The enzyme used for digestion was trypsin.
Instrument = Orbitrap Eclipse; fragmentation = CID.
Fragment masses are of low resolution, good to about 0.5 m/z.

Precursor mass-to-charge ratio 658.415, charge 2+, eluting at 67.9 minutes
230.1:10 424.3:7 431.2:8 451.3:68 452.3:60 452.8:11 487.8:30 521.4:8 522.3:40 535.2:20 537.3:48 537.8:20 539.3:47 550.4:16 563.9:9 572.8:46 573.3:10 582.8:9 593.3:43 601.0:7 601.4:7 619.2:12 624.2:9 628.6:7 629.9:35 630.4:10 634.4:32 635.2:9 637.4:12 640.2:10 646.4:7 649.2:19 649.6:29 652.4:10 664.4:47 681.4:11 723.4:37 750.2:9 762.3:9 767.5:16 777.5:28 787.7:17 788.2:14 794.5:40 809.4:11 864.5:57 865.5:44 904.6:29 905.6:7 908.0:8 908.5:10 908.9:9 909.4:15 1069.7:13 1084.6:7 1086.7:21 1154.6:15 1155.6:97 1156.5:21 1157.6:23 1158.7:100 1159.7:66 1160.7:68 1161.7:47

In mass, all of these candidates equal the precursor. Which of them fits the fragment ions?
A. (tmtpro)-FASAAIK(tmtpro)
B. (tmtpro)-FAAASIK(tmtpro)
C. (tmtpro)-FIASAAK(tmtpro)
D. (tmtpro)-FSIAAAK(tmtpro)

Final answer: D, (tmtpro)-FSIAAAK(tmtpro). b and y ions matched to peaks: 7 for A, 5 for B, 8 for C and 12 for D.

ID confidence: high, 99%
Peak assignments:
- y_1, 451.3
- y_6, 864.5
- y_4, 664.4
- b_2, 539.3
- y_3, 593.3
- y_2, 522.3
- b_5, 794.5
- b_4, 723.4
- b_3-H2O, 634.4
- precursor-H2O(2+), 649.6
- y_5, 777.5
- b_3, 652.4
- b_2-H2O, 521.4
- y_4-H2O, 646.4
- a_1, 424.3